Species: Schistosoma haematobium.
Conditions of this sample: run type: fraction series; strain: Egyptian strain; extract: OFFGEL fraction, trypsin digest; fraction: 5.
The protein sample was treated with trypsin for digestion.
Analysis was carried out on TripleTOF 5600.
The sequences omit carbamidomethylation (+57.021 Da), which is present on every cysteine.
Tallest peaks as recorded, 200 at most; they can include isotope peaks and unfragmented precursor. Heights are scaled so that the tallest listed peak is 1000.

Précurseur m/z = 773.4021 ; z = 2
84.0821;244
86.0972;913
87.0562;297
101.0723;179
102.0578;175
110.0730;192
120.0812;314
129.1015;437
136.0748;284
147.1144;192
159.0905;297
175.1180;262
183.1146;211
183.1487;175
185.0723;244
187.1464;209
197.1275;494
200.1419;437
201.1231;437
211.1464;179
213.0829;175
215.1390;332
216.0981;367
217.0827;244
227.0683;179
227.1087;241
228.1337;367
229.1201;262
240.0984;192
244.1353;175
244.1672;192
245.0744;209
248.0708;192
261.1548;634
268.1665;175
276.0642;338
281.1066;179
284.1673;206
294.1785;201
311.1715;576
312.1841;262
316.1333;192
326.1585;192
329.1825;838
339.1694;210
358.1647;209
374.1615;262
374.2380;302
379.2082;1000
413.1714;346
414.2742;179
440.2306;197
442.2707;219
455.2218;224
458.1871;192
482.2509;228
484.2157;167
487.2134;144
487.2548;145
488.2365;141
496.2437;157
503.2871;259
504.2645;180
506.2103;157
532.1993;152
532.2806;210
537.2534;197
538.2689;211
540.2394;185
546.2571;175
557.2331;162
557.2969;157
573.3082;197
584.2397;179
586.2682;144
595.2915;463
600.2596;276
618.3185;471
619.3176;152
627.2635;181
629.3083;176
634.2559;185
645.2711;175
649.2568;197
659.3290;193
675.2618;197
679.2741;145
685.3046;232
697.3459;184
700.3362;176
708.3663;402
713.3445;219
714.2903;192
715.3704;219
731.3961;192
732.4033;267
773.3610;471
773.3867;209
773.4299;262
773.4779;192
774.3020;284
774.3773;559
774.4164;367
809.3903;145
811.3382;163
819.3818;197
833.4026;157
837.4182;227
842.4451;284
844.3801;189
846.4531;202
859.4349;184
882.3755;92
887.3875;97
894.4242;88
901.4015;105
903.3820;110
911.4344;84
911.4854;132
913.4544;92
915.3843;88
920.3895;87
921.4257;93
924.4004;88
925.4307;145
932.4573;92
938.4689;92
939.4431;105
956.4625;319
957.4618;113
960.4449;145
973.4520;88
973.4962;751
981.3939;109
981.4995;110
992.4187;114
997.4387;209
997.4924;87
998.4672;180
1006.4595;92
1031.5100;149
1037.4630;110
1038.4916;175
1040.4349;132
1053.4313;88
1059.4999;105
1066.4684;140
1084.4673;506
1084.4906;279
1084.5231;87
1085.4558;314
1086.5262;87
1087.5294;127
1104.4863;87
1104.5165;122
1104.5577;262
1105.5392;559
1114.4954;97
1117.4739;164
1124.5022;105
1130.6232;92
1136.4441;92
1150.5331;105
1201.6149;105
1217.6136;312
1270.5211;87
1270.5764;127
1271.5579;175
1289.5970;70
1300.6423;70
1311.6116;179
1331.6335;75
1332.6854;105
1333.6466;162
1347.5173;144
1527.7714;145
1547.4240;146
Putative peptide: ITNLMNQIDEINK 99%
Molecular formula: C65H112N18O23S
Calculated mass: 1544.7868 Da
Mass error: +1.8 ppm
Matched intensity: 29%
Cleavages seen: 11 of 12
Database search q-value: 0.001
Measured neutral mass: 1544.790 Da
Order not shown by the fragments: I1-T2
Assignments:
m/z 84.0821: Imm-K-NH3
m/z 86.0972: Imm-L/I
m/z 87.0562: Imm-N
m/z 101.0723: Imm-Q
m/z 102.0578: Imm-E
m/z 129.1015: y1-H2O
m/z 147.1144: y1
m/z 187.1464: a2
m/z 197.1275: b2-H2O
m/z 215.1390: b2
m/z 244.1353: y2-NH3
m/z 261.1548: y2
m/z 311.1715: b3-H2O
m/z 329.1825: b3
m/z 358.1647: int. IDE
m/z 374.2380: y3
m/z 414.2742: a4
m/z 442.2707: b4
m/z 487.2548: y8++
m/z 503.2871: y4
m/z 573.3082: b5
m/z 618.3185: y5
m/z 619.3176: y5 M+1
m/z 708.3663: y12-NH3++
m/z 731.3961: y6
m/z 842.4451: y7-NH3
m/z 859.4349: y7
m/z 911.4854: b8-NH3
m/z 956.4625: y8-NH3
m/z 957.4618: y8-NH3 M+1
m/z 973.4962: y8
m/z 1086.5262: y9-H2O
m/z 1087.5294: y9-NH3
m/z 1104.5577: y9
m/z 1217.6136: y10
m/z 1331.6335: y11